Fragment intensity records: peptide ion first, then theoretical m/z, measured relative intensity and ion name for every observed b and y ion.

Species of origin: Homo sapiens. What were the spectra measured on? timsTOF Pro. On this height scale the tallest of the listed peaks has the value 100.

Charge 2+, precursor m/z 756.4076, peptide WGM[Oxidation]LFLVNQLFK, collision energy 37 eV
861.519 / 100 y7
294.181 / 90 y2
391.143 / 80 b3
649.367 / 54 y5
407.265 / 52 y3
748.435 / 46 y6
535.324 / 40 y4
504.228 / 38 b4
764.380 / 37 b6
651.296 / 25 b5
1121.672 / 21 y9
863.448 / 21 b7
1008.588 / 18 y8
1105.550 / 17 b9
1325.729 / 9 y11
244.108 / 8 b2

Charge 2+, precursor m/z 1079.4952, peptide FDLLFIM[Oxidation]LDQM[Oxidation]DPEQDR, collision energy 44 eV
644.300 / 100 y5
636.339 / 86 b5
376.187 / 73 b3
749.423 / 56 b6
759.327 / 51 y6
489.271 / 47 b4
547.247 / 42 y4
290.146 / 39 y2
418.204 / 39 y3
1009.543 / 34 b8
1034.421 / 30 y8
1149.448 / 30 y9
896.459 / 27 b7
1514.691 / 26 b12
263.103 / 24 b2
1262.532 / 20 y10
1522.651 / 16 y12
906.362 / 15 y7
1409.567 / 14 y11
1124.570 / 7 b9
1399.664 / 6 b11

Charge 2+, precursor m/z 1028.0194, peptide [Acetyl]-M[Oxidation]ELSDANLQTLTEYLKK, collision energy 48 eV
432.180 / 100 b3
319.096 / 88 b2
781.445 / 78 y6
551.355 / 71 y4
995.577 / 62 y8
519.212 / 54 b4
894.529 / 53 y7
705.276 / 36 b6
932.403 / 33 b8
1123.636 / 33 y9
634.239 / 31 b5
680.398 / 30 y5
819.319 / 26 b7
388.292 / 20 y3
190.053 / 14 b1
275.208 / 14 y2
1236.720 / 13 y10
1375.641 / 12 b12
1350.763 / 10 y11
1161.509 / 9 b10
1421.800 / 7 y12
1536.827 / 7 y13
1623.859 / 7 y14
1274.593 / 2 b11
1504.684 / 2 b13

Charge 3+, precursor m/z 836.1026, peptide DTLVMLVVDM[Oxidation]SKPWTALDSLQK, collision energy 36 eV
1039.537 / 100 y18^2
330.166 / 66 b3
917.474 / 61 y16^2
760.893 / 52 y13^2
475.287 / 50 y4
643.859 / 50 y11^2
560.275 / 45 b5
974.016 / 43 y17^2
875.483 / 43 y8
818.406 / 37 y14^2
1089.071 / 37 y19^2
217.082 / 34 b2
429.234 / 33 b4
723.373 / 32 b13^2
774.436 / 32 y7
579.811 / 31 y10^2
673.359 / 30 b6
1145.613 / 29 y20^2
1133.558 / 28 b10
867.940 / 26 y15^2
590.314 / 18 y5
772.427 / 18 b7
1286.710 / 15 y11
388.255 / 14 y3
1061.563 / 8 y9
703.398 / 8 y6
1158.615 / 8 y10
871.496 / 6 b8

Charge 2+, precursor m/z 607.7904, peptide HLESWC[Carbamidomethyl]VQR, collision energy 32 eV
964.431 / 100 y7
251.150 / 96 b2
835.388 / 59 y6
1077.515 / 47 y8
748.356 / 35 y5
303.178 / 22 y2
653.304 / 18 b5
402.246 / 15 y3
1040.462 / 14 b8
813.335 / 12 b6
562.277 / 9 y4
912.403 / 4 b7
380.193 / 3 b3